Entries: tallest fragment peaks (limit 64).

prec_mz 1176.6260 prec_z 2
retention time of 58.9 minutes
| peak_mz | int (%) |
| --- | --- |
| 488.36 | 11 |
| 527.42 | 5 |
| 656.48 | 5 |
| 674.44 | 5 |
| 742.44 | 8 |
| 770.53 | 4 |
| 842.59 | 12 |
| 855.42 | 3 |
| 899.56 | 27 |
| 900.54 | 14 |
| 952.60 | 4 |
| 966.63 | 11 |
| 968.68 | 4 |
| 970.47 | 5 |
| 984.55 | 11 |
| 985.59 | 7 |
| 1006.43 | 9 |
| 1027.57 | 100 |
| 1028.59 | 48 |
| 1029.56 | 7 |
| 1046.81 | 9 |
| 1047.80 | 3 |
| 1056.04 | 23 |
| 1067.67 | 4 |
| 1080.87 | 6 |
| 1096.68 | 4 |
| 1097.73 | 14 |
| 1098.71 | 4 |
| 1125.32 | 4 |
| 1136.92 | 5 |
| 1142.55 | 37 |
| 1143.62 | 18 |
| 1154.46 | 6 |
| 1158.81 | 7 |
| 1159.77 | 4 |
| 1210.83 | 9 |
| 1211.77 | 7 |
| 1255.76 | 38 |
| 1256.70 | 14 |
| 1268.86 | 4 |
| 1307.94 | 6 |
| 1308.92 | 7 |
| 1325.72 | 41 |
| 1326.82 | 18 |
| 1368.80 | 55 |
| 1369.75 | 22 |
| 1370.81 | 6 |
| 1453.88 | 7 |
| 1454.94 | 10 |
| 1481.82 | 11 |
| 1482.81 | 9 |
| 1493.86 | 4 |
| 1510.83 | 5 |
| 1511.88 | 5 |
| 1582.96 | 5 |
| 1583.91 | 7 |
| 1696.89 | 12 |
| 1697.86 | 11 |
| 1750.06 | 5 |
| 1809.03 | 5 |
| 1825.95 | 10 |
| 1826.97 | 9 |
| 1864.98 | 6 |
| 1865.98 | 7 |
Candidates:
1. IEVGKENTIIIDGAGPAADIEAR | 99%
Modifications: none
Error: +1.8 ppm
Matched intensity: 87%
Neutral mass: 2351.237 Da
Residues the ladder does not order: I1-E2, G4-K5, P16-A17, I20-R23
Labelled peaks: {"y4": 488.36, "b5": 527.42, "y6": 674.44, "a7": 742.44, "b7": 770.53, "y8": 842.59, "y9": 899.56, "y9 13C": 900.54, "y10-H2O": 952.60, "b9-H2O": 966.63, "y19-H2O²⁺": 968.68, "y10": 970.47, "b9": 984.55, "b9 13C": 985.59, "y20²⁺": 1006.43, "y11": 1027.57, "y11 13C": 1028.59, "y21-H2O²⁺": 1046.81, "y21²⁺": 1056.04, "b10": 1097.73, "b10 13C": 1098.71, "y12": 1142.55, "y12 13C": 1143.62, "b11": 1210.83, "b11 13C": 1211.77, "y13": 1255.76, "y13 13C": 1256.70, "b12": 1325.72, "b12 13C": 1326.82, "y14": 1368.80, "y14 13C": 1369.75, "b14": 1453.88, "y15": 1481.82, "y15 13C": 1482.81, "b15-NH3": 1493.86, "b15": 1510.83, "y16": 1582.96, "y17": 1696.89, "y17 13C": 1697.86, "b18": 1750.06, "y18-NH3": 1809.03, "y18": 1825.95, "y18 13C": 1826.97, "b19": 1864.98, "b19 13C": 1865.98}

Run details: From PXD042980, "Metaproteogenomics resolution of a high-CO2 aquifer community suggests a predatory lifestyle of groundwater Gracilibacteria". Experimental condition: organism: groundwater microbial community; material: filtered groundwater biomass; setting: high-CO2 cold-water geyser groundwater; extract: SDS protein extract, in-gel tryptic digest. Proteins were subjected to digestion with trypsin. Peptides were fragmented with CID and the spectra were recorded on LTQ Orbitrap Elite. Fragments were measured at unit resolution, so match them within 0.5 m/z.